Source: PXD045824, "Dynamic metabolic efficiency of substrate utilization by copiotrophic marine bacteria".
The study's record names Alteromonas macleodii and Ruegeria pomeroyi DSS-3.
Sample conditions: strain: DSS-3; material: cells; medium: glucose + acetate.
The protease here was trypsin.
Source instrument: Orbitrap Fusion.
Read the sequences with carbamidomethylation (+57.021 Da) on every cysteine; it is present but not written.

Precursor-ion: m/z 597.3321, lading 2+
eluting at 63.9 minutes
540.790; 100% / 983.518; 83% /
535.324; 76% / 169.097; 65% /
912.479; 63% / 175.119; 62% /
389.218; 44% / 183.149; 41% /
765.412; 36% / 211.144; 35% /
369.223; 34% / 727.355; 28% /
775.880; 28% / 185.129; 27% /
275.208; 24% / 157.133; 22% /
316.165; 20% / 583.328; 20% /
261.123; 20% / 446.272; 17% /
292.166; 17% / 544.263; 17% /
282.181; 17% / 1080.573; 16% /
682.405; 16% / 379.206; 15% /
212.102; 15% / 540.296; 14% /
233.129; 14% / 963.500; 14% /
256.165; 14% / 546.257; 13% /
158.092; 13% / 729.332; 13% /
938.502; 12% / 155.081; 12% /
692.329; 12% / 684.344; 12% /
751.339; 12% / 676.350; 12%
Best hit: LPAFTEPYKK
Estimated probability: 0.99
Could also be: nothing close
Modified residues: none
Molecular formula: C58H88N12O15
Precursor error: +0.4 ppm
Matched intensity: 61%
Source protein: Branched-chain amino acid ABC transporter, periplasmic substrate-binding protein (SPO0825, Q5LV77)
Location: 74-83
Precursor neutral mass: 1192.650 Da
What each peak is: y2 = 275.208; y4 = 535.324; y6 = 765.412; y7 = 912.479; y8 = 983.518; y9 = 1080.573; y9^2+ = 540.790; b2 = 211.144; b3 = 282.181; a2 = 183.149; PA internal = 169.097; PY-CO internal = 233.129; PY internal = 261.123; YK internal = 292.166; PAF internal = 316.165; PYK internal = 389.218; PAFTE internal = 546.257